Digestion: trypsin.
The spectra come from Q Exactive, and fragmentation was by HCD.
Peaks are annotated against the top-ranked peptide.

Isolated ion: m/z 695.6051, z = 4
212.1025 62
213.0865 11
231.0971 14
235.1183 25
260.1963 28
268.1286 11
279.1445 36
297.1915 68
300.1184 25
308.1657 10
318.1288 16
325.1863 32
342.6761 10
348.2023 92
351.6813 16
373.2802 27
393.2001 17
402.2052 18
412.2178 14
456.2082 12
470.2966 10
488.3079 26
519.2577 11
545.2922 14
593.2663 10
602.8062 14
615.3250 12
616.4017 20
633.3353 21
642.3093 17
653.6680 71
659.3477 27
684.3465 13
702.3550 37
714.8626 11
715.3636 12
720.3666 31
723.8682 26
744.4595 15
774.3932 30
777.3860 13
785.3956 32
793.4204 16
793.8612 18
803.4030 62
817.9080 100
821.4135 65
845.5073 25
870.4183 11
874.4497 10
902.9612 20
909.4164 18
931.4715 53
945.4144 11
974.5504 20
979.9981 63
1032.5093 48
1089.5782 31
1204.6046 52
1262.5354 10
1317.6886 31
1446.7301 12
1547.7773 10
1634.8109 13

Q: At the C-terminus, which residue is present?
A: K = lysine.

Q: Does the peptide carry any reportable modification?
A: No, none to report.

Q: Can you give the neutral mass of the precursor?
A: Multiplying (m/z − 1.00728) by 4 gives a neutral mass of 2778.391 Da.

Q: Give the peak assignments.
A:
m/z 260.20: y_2 +LK
m/z 373.28: y_3 +L
m/z 488.31: y_4 +D
m/z 616.40: y_5 +K
m/z 744.46: y_6 +Q
m/z 845.51: y_7 +T
m/z 974.55: y_8 +E
m/z 1089.58: y_9 +D
m/z 545.29: y_9++
m/z 1204.60: y_10 +D
m/z 602.81: y_10++
m/z 402.21: y_10+++
m/z 1317.69: y_11 +L
m/z 659.35: y_11++
m/z 1446.73: y_12 +E
m/z 723.87: y_12++
m/z 1547.78: y_13 +T
m/z 774.39: y_13++
m/z 1634.81: y_14 +S
m/z 817.91: y_14++
m/z 874.45: y_15++ +I
m/z 902.96: y_16++ +G
m/z 931.47: y_17++ +G
m/z 980.00: y_18++ +P
m/z 653.67: y_18+++
m/z 348.20: b_3 +PIH
m/z 633.34: b_6 +PTS
m/z 720.37: b_7 +S
m/z 821.41: b_8 +T
m/z 1032.51: b_11 +PGG
m/z 470.30: y_4-H2O
m/z 714.86: y_12-H2O++
m/z 615.33: b_6-H2O
m/z 308.17: b_6-H2O++
m/z 702.36: b_7-H2O
m/z 351.68: b_7-H2O++
m/z 803.40: b_8-H2O
m/z 793.42: a_8
m/z 212.10: int PGG
m/z 213.09: int TE-H2O
m/z 231.10: int TE
m/z 235.12: int HP
m/z 300.12: int STE-H2O
m/z 318.13: int STE
m/z 325.19: int PGGI
m/z 412.22: int PGGIS
m/z 715.36: y_12-H2O++ M+1

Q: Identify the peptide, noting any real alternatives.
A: PIHPTSSTPGGISTELDDETQKDLLK, secure

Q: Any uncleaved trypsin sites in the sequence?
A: Uncut after K22; total 1.

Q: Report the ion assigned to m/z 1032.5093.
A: That peak, m/z 1032.5093, is b_11: the first 11 residues (PIHPTSSTPGG), charge 1+.

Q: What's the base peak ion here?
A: m/z 817.9080 is identified as y_14++, representing the last 14 residues (STELDDETQKDLLK), charge 2+.

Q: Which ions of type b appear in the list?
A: b3, b6, b7, b8 and b11.